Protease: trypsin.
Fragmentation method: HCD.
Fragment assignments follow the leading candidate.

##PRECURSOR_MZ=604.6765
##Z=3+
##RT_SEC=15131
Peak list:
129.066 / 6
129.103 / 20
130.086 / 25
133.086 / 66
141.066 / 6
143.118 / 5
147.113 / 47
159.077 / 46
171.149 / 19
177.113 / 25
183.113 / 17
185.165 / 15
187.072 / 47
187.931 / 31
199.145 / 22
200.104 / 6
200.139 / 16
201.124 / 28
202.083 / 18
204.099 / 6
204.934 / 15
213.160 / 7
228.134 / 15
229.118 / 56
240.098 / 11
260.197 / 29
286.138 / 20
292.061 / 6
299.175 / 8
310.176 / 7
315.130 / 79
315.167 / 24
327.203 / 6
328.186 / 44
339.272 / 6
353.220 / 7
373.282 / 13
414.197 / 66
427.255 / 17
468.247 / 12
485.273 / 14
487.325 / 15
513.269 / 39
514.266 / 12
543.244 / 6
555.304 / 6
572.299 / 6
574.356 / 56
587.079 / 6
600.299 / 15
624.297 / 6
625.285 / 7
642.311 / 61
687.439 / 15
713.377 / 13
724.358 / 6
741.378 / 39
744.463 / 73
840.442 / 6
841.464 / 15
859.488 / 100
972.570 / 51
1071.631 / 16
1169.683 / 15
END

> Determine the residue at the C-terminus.
Lysine, i.e. K.

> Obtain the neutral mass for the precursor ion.
A neutral mass of 1811.008 Da follows from (m/z − 1.00728) × 3.

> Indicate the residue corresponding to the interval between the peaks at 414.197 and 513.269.
Taking the difference yields 99.072, in agreement with valine (V), residue mass 99.068.

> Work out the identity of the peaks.
147.113 y1 | 260.197 y2 | 373.282 y3 | 487.325 y4 | 574.356 y5 | 687.439 y6 | 744.463 y7 | 859.488 y8 | 972.570 y9 | 1071.631 y10 | 187.072 b2 | 315.130 b3 | 414.197 b4 | 513.269 b5 | 642.311 b6 | 741.378 b7 | 840.442 b8 | 129.103 y1-H2O | 130.086 y1-NH3 | 624.297 b6-H2O | 625.285 b6-NH3 | 724.358 b7-NH3 | 159.077 a2 | 485.273 a5 | 713.377 a7 | 171.149 int VV-CO | 183.113 int LS-H2O | 185.165 int VL-CO | 199.145 int VV | 200.104 int AQ | 200.139 int QV-CO | 201.124 int LS | 202.083 int SN | 213.160 int VL | 228.134 int QV | 229.118 int VQ[+0.9840] | 286.138 int LDG | 315.167 int LSN | 327.203 int QVV | 328.186 int VVQ[+0.9840] | 427.255 int VVQ[+0.9840]V

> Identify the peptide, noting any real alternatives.
DAQVVQ[+0.9840]VVLDGLSNILK (confidence 99%)

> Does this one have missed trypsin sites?
No.

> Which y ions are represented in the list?
y1, y2, y3, y4, y5, y6, y7, y8, y9 and y10.